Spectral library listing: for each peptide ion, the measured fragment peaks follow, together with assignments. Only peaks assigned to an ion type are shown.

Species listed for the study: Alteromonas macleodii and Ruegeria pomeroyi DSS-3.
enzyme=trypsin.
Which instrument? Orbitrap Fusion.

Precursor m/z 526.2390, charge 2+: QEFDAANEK
230.114	224	a(2)
240.099	314	b(2)-H2O
258.109	179	b(2)
258.146	238	y(2)-H2O
390.197	201	y(3)
461.239	283	y(4)
502.197	217	b(4)-H2O
517.234	762	prec-H2O^2+
532.273	999	y(5)
573.228	234	b(5)-H2O
647.303	716	y(6)
794.373	653	y(7)
Estimated probability: 0.99

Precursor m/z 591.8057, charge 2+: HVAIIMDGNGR
157.133	203	internal-AI-CO
158.092	47	y(1)-NH3
171.112	12	internal-VA
175.119	196	y(1)
185.128	93	internal-AI
209.139	999	a(2)
215.113	16	y(2)-NH3
232.140	25	y(2)
237.134	619	b(2)
290.160	286	b(3)-H2O
298.213	26	internal-AII
308.171	141	b(3)
329.156	26	y(3)-NH3
393.262	40	a(4)
403.204	502	y(4)
421.254	101	b(4)
501.205	11	y(5)-NH3
518.227	57	y(5)
534.336	13	b(5)
632.245	25	y(6)-NH3
649.272	133	y(6)
762.354	225	y(7)
875.438	188	y(8)
928.463	27	y(9)-H2O
929.453	33	y(9)-NH3
946.475	996	y(9)
1045.543	214	y(10)
Estimated probability: 0.99

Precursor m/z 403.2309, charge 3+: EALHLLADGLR
157.108	25	y(1)-H2O
157.133	225	internal-AL-CO
158.092	195	y(1)-NH3
171.112	41	internal-GL
173.092	105	a(2)
175.119	749	y(1)
185.128	95	internal-AL
187.072	44	internal-AD
201.085	40	b(2)
223.155	95	internal-LH-CO
251.150	152	internal-LH
288.202	56	y(2)
328.198	27	y(3)-NH3
345.224	999	y(3)
364.232	27	internal-LHL
433.219	961	b(4)-H2O
442.240	38	y(4)-H2O
460.251	526	y(4)
513.280	96	y(5)-H2O
531.288	431	y(5)
546.302	729	b(5)-H2O
644.371	53	y(6)
659.387	170	b(6)-H2O
757.453	101	y(7)
Estimated probability: 0.99

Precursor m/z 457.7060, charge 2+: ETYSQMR
158.093	109	y(1)-NH3
175.119	572	y(1)
203.102	117	a(2)
213.087	124	b(2)-H2O
231.098	64	b(2)
289.133	100	y(2)-NH3
306.160	254	y(2)
417.194	68	y(3)-NH3
434.219	248	y(3)
504.223	102	y(4)-NH3
521.251	999	y(4)
667.293	50	y(5)-NH3
684.314	504	y(5)
Estimated probability: 0.99

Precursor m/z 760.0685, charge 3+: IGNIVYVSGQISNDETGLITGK
171.113	174	b(2)
185.165	209	internal-IV-CO
186.087	153	internal-GQ
197.129	138	internal-IT-H2O
201.124	126	y(4)-NH3^2+
204.134	465	y(2)
213.087	541	internal-ET-H2O
213.159	166	internal-IV
215.139	400	internal-IT
227.175	129	internal-LI
231.097	200	internal-ET
235.143	293	internal-VY-CO
263.138	304	internal-VY
273.120	495	internal-SGQ
285.156	940	b(3)
305.182	999	y(3)
327.204	157	internal-NIV
370.245	424	a(4)
372.187	141	internal-VSGQ
384.225	410	internal-GNIV
398.241	294	b(4)
418.267	500	y(4)
497.309	236	b(5)
571.353	134	y(6)-NH3
588.369	360	y(6)
643.343	160	b(6)-NH3
660.381	202	b(6)
689.421	310	y(7)
742.408	134	b(7)-NH3
818.471	248	y(8)
933.491	253	y(9)
1047.533	306	y(10)
1117.542	220	y(11)-NH3
1134.561	780	y(11)
1247.653	149	y(12)
Estimated probability: 0.99

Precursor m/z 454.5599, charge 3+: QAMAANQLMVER
158.091	95	y(1)-NH3
175.119	602	y(1)
182.092	79	b(2)-H2O
186.087	54	internal-AN
200.103	69	b(2)
201.123	224	internal-VE-CO
203.084	56	internal-AM
203.121	90	internal-MV-CO
229.118	69	internal-VE
231.115	54	internal-MV
243.108	51	internal-NQ
274.121	54	internal-AMA
287.134	115	y(2)-NH3
304.161	136	y(2)
313.133	70	b(3)-H2O
314.115	210	b(3)-NH3
331.143	125	b(3)
379.204	52	y(6)-H2O^2+
384.169	182	b(4)-H2O
385.150	134	b(4)-NH3
386.203	72	y(3)-NH3
402.180	200	b(4)
403.229	614	y(3)
456.189	58	b(5)-NH3
473.218	101	b(5)
517.240	46	y(4)-NH3
534.270	999	y(4)
569.249	66	b(6)-H2O
570.238	46	b(6)-NH3
647.354	346	y(5)
697.304	54	b(7)-H2O
698.293	79	b(7)-NH3
758.386	53	y(6)-NH3
Estimated probability: 0.99